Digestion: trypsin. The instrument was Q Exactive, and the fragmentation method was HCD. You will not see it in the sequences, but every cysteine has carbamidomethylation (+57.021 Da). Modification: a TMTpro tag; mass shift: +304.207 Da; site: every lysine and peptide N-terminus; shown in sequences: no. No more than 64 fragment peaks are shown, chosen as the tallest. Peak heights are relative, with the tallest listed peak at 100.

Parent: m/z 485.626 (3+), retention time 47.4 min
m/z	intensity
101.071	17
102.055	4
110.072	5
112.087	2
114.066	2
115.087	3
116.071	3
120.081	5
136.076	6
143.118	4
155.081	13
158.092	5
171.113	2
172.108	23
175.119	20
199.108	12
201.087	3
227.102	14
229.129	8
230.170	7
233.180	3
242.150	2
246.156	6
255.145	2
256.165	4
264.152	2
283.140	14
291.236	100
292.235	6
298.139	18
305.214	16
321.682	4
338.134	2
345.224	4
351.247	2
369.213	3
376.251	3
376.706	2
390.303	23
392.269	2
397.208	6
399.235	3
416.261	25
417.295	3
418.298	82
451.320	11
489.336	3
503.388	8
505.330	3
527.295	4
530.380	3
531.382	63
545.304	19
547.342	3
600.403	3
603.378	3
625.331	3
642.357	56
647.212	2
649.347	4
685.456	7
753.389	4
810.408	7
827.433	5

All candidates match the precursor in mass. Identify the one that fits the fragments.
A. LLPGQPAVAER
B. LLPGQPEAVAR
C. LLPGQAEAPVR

The answer is B. A count of matched b and y ions gives 8 for A, 11 for B and 7 for C.

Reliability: very high
Annotated peaks:
418.298,b1
531.382,b2
642.357,y6
416.261,y4
390.303,a1
175.119,y1
545.304,y5
298.139,internal-PEA
101.071,Imm-Q
305.214,tag ion
283.140,internal-PGQ
227.102,internal-PE
155.081,internal-PG
199.108,internal-PE-CO
503.388,a2
229.129,y2-NH3
685.456,b4
810.408,y8-NH3
397.208,internal-PEAV
246.156,y2
158.092,y1-NH3
827.433,y8
753.389,y7-NH3
345.224,y3
527.295,y5-H2O
321.682,y6^2+
143.118,internal-AV-CO
102.055,Imm-E
625.331,y6-NH3
201.087,internal-EA
399.235,y4-NH3
112.087,Imm-R-NH3
242.150,internal-AVA
264.152,y5-H2O^2+
171.113,internal-AV
376.706,y7-H2O^2+